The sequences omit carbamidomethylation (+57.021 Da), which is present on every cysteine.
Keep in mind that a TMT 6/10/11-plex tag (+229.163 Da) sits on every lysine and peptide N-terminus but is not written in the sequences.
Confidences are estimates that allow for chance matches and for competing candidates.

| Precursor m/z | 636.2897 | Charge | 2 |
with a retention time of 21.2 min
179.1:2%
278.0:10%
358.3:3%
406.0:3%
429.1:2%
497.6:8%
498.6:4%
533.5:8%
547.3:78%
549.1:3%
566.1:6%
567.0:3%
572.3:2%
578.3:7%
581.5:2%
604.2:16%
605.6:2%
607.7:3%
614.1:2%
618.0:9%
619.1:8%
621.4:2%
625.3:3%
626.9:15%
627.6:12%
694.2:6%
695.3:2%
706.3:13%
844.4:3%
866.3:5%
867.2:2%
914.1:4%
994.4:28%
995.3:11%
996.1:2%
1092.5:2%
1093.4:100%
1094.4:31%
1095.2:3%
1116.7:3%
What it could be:
1. QGYQCQVC 99%
Calculated mass: 1270.5637 Da
Precursor error: +0.9 ppm
Intensity explained: 58%
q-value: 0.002
Precursor neutral mass: 1270.565 Da
Ions assigned: y2 (278.0) | b1 (358.3) | y3 (406.0) | y4-17 (549.1) | y4 (566.1) | y4 isotope (567.0) | b3 (578.3) | precursor-18^2 (626.9) | y5 (694.2) | y5 isotope (695.3) | b4 (706.3) | b5 (866.3) | b5 isotope (867.2) | b6 (994.4) | b6 isotope (995.3) | b7 (1093.4) | b7 isotope (1094.4)

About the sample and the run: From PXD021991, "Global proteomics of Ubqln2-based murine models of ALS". Species listed for the study: Homo sapiens and Mus musculus. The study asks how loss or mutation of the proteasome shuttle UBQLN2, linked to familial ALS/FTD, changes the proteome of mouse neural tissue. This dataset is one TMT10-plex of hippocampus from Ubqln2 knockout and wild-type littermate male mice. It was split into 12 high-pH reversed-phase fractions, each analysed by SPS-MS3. The sample: material: hippocampus; tmt channels: Ubqln2 knockout and wild type littermates mixed; method: TMT10-plex SPS-MS3, Orbitrap Fusion; fraction: 9. Protease used: trypsin. Fragmentation was done with CID. Expect fragment mass errors of up to 0.5 m/z.